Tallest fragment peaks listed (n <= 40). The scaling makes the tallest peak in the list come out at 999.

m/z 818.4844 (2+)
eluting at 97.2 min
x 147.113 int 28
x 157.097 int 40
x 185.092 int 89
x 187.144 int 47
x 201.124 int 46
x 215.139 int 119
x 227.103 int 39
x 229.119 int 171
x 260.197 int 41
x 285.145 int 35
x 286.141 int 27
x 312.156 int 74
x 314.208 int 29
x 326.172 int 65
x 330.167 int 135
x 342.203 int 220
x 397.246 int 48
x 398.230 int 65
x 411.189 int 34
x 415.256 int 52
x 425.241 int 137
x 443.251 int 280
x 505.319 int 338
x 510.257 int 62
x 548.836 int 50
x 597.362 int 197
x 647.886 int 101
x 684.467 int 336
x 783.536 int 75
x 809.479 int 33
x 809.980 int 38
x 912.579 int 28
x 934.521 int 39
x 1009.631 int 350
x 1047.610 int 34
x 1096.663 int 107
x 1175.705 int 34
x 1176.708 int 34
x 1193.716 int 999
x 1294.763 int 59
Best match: LDLTPSPEVPLTILK, secure, 99%
Modifications: none
Elemental formula: C76H130N16O23
Calculated mass: 1634.9495 Da
Precursor mass error: +2.9 ppm
Explained intensity: 95%
Cleavages seen: 10 of 14
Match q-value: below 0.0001
Source protein: Legumain (Lgmn, G3I1H5)
Protein positions: 307-321
Observed mass: 1634.954 Da
Stretches of unproven order: L1-D2, P10-I13
Labelled peaks: 147.113 is y1; 260.197 is y2; 684.467 is y6; 783.536 is y7; 912.579 is y8; 1009.631 is y9; 505.319 is y9++; 1096.663 is y10; 548.836 is y10++; 1193.716 is y11; 597.362 is y11++; 1294.763 is y12; 647.886 is y12++; 229.119 is b2; 342.203 is b3; 443.251 is b4; 1175.705 is y11-H2O; 425.241 is b4-H2O; 201.124 is a2; 314.208 is a3; 415.256 is a4; 809.479 is precursor-H2O++; 157.097 is internal PS-CO; 185.092 is internal PS; 187.144 is internal LT-CO; 215.139 is internal LT; 227.103 is internal PE; 286.141 is internal TPS; 312.156 is internal DLT-H2O; 326.172 is internal PEV; 330.167 is internal DLT; 411.189 is internal PSPE; 510.257 is internal PSPEV; 809.980 is precursor-H2O++ iso1; 1176.708 is y11-H2O iso1

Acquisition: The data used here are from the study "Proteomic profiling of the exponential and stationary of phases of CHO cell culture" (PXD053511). Species: Cricetulus griseus. Conditions of this sample: strain: CHO-K1GS (non-antibody producing); material: cell pellet; medium: CD FortiCHO with 4 mM L-glutamine; treatment: cycloheximide before harvest; dose: 100 µg/ml for 5 min; time: 96 h (exponential phase). Protease: trypsin. Instrument: Orbitrap Eclipse (fragmentation by HCD).